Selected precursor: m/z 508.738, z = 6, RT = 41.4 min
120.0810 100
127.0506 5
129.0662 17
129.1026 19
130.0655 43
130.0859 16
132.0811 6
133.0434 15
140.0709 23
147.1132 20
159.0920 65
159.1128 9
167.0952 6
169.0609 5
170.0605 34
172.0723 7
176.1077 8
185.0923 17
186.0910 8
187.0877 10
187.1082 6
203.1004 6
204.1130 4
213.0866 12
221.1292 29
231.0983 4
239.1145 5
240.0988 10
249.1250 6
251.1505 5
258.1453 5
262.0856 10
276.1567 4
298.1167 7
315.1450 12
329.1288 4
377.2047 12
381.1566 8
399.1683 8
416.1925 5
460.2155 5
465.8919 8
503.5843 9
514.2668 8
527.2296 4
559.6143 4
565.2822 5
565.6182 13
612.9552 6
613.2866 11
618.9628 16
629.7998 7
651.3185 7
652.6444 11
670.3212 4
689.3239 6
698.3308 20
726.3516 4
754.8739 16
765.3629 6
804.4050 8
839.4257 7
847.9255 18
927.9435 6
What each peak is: 147.1132 is y1; 276.1567 is y2; 377.2047 is y3; 514.2668 is y4; 651.3185 is y5; 765.3629 is y6; 565.2822 is y9^2; 629.7998 is y10^2; 698.3308 is y11^2; 465.8919 is y11^3; 754.8739 is y12^2; 503.5843 is y12^3; 804.4050 is y13^2; 847.9255 is y14^2; 565.6182 is y14^3; 927.9435 is y15^2; 618.9628 is y15^3; 652.6444 is y16^3; 231.0983 is b2; 129.1026 is y1-H2O; 130.0859 is y1-NH3; 258.1453 is y2-H2O; 249.1250 is y4-NH3^2; 689.3239 is y11-H2O^2; 213.0866 is b2-H2O; 399.1683 is b3-H2O; 527.2296 is b4-H2O; 203.1004 is a2; 159.1128 is internal SV-CO; 172.0723 is internal GN; 187.1082 is internal SV; 239.1145 is internal HT; 251.1505 is internal LH; 262.0856 is internal TC[Carbamidomethyl]; 315.1450 is internal WQ; 416.1925 is internal TWQ; 120.0810 is Imm-F; 133.0434 is Imm-C(cam); 159.0920 is Imm-W
Leading candidate: ETWQQGNTFTC[Carbamidomethyl]SVLHEGLH[Carbamidomethyl]NHHTEK
Chance of being right: 0.60
Lower-ranked matches: ETWQQGNTFTC[Carbamidomethyl]SVLHE[Carbamidomethyl]GLHNHHTEK (0.05)
These differ only in where the modification sits.
Precursor neutral mass: 3046.384 Da

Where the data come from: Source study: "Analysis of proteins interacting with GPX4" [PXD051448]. organism=Homo sapiens. The study identifies proteins that interact with GPX4. A375 and 293T cells were infected with lentivirus encoding Flag-GPX4 or empty vector, and Flag-tagged complexes were enriched with anti-Flag magnetic beads and analysed by LC-MS/MS, with the empty vector as pull-down control in each cell line. Sample conditions: strain: HEK293T; material: cell lysate; genotype: overexpression of Flag-GPX4; extract: anti-Flag immunoprecipitation. Digestion: trypsin. Precursors were fragmented using HCD; instrument: LTQ Orbitrap.